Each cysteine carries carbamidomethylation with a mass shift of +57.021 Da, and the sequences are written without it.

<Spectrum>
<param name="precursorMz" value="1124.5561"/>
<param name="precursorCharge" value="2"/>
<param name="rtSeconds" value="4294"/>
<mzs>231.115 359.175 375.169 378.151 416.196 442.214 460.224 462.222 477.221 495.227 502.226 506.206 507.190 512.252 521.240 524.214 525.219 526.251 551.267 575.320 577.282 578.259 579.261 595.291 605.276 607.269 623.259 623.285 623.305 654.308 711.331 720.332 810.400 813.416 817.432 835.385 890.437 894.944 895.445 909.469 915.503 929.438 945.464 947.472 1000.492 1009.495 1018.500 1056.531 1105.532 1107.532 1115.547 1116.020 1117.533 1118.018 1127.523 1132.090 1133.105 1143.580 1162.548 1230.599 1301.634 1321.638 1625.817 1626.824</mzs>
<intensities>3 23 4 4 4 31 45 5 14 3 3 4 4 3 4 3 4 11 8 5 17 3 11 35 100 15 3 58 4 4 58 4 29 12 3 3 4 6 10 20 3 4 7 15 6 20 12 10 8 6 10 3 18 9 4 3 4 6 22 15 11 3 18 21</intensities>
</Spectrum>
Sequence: MVQTYPNLASSFVVGQSYEK
How sure: very high
Modifications: none
Calculated mass: 2247.0882 Da
Backbone bonds with an ion: 14 of 19
Order not fixed by the main ion series: M1-V2, N7-L8, S17-K20
Fragment assignments:
| m/z | ion |
|---|---|
| 231.115 | b2 |
| 359.175 | b3 |
| 375.169 | internal YPN |
| 442.214 | b4-H2O |
| 460.224 | b4 |
| 526.251 | y4 |
| 595.291 | a5 |
| 605.276 | b5-H2O |
| 623.285 | b5 |
| 654.308 | y5 |
| 711.331 | y6 |
| 720.332 | b6 |
| 810.400 | y7 |
| 813.416 | y15^2 |
| 894.944 | y16^2 |
| 895.445 | y16^2 M+1 |
| 909.469 | y8 |
| 945.464 | y17^2 |
| 947.472 | b8 |
| 1000.492 | b9-H2O |
| 1009.495 | y18^2 |
| 1018.500 | b9 |
| 1056.531 | y9 |
| 1105.532 | b10 |
| 1115.547 | p-H2O^2 |
| 1143.580 | y10 |
| 1230.599 | y11 |
| 1301.634 | y12 |
| 1321.638 | b12-H2O |
| 1625.817 | y15 |
| 1626.824 | y15 M+1 |

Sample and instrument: The origin of the sample is Adineta vaga. Recorded for this sample: material: whole animal soluble protein extract. The protein sample was treated with trypsin for digestion. Instrument = timsTOF Pro.